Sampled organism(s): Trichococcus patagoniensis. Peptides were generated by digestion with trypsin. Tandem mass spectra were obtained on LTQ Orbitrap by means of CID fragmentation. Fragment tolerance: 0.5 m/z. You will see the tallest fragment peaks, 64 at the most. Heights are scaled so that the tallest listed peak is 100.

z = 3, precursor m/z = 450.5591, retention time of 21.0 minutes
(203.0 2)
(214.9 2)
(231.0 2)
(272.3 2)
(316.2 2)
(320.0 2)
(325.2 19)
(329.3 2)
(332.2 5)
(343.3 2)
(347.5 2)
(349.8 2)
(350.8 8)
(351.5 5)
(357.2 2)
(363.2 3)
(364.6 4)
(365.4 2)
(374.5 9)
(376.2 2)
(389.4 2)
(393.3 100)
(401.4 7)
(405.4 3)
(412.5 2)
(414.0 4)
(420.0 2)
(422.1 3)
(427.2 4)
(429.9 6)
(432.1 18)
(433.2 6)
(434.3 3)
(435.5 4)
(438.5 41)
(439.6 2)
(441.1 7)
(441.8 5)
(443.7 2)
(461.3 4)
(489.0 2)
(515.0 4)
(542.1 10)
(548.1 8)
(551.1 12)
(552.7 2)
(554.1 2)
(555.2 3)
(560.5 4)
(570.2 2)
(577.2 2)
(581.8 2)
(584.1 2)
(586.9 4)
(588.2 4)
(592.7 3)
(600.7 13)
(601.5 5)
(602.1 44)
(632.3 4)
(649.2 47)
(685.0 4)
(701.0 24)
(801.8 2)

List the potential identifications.
MVEEIVTSEGQK
Probability: 99%
Also possible: none

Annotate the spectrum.
- 649.2: y6
- 602.1: b5 or b11^2
- 701.0: b6
- 325.2: y6^2
- 600.7: y11-H2O^2
- 551.1: y10-H2O^2
- 374.5: y7^2
- 548.1: y5
- 203.0: a2